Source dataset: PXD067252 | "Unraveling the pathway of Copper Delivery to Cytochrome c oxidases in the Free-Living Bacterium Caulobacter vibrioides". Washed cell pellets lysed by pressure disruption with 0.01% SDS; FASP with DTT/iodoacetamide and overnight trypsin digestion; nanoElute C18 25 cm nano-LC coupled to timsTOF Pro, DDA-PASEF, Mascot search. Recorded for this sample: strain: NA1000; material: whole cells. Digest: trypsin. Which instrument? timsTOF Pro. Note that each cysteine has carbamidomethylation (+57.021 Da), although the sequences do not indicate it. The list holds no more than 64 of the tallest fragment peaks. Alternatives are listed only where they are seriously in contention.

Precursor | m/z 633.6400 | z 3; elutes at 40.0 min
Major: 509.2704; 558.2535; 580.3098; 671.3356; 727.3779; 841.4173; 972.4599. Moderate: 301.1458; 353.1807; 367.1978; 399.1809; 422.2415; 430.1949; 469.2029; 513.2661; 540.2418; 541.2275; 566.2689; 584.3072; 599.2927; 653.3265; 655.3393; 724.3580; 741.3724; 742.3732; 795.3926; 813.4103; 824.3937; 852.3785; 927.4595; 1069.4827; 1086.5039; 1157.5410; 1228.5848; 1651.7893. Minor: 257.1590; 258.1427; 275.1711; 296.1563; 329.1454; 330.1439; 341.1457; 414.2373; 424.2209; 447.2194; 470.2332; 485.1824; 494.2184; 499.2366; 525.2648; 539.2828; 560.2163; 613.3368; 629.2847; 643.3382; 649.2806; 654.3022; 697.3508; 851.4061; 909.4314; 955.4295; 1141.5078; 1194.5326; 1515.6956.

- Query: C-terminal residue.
  Lysine, K.

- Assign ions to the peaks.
  - 257.1590: y2-H2O
- 258.1427: y2-NH3
- 275.1711: y2
- 329.1454: internal-AEQ
- 422.2415: y3
- 430.1949: b5
- 509.2704: y4
- 540.2418: b6-H2O
- 541.2275: b6-NH3
- 558.2535: b6
- 580.3098: y5
- 643.3382: a7
- 653.3265: b7-H2O
- 671.3356: b7
- 724.3580: b8-H2O
- 727.3779: y6
- 742.3732: b8
- 795.3926: b9-H2O
- 813.4103: b9
- 824.3937: y7-NH3
- 841.4173: y7
- 927.4595: b10
- 955.4295: y8-NH3
- 972.4599: y8
- 1069.4827: y9-NH3
- 1086.5039: y9
- 1157.5410: y10
- 1228.5848: y11
- 1651.7893: y15-H2O

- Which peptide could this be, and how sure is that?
  ASAAEQLAANMNFASFQK 99%

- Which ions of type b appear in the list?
  b5, b6, b7, b8, b9 and b10.

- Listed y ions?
  y2, y3, y4, y5, y6, y7, y8, y9, y10 and y11.